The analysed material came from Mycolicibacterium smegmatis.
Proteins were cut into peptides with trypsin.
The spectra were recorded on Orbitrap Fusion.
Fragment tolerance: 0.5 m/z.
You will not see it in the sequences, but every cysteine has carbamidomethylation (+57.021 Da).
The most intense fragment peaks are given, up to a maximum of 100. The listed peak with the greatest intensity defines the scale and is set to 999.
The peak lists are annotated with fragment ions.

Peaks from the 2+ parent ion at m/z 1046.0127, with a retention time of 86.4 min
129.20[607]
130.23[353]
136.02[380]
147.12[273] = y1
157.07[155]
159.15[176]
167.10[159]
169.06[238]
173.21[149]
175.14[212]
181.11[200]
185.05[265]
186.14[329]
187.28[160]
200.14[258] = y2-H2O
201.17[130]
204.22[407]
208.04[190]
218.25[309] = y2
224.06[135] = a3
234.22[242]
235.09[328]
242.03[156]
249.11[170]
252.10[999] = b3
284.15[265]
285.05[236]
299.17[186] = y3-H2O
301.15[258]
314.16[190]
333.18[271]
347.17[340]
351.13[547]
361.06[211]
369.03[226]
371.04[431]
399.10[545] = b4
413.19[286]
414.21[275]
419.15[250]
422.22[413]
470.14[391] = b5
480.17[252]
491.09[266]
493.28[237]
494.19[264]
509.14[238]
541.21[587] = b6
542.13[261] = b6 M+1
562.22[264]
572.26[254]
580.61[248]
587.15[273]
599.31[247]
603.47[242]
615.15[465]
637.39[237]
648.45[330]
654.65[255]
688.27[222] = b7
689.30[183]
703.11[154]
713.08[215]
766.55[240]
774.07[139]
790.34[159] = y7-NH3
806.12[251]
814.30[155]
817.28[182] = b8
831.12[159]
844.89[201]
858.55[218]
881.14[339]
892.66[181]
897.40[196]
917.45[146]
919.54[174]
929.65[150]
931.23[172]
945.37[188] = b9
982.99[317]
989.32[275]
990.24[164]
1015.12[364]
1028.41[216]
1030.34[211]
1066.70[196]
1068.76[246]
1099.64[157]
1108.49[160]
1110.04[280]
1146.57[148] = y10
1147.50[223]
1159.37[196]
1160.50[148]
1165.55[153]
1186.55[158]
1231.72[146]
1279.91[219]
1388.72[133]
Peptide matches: {"GGHFAAFEQPELFVEDVAK": "99%"}
Modifications: none; Calculated mass: 2090.0109 Da; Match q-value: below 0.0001